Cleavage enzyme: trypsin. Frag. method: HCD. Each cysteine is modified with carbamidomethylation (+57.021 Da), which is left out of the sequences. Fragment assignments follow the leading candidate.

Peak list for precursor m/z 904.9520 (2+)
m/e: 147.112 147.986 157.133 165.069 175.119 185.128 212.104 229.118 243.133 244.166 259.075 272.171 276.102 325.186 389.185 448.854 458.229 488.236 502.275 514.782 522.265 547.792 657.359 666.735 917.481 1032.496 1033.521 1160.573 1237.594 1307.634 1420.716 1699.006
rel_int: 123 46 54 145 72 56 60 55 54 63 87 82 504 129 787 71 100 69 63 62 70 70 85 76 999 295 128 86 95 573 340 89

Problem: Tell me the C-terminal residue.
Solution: R, arginine.

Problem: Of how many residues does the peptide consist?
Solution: 15 residues.

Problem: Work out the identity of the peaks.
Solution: {"175.119": "y1", "212.104": "b2-CH4SO", "259.075": "b2-NH3", "272.171": "y2", "276.102": "b2", "325.186": "b3-CH4SO", "389.185": "b3", "502.275": "b4", "657.359": "y6", "917.481": "y8", "1032.496": "y9", "1160.573": "y10", "1307.634": "y11", "1420.716": "y12"}

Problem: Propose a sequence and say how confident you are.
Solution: M[+15.9949]QIIFQDPYASLNPR
Confidence: 0.99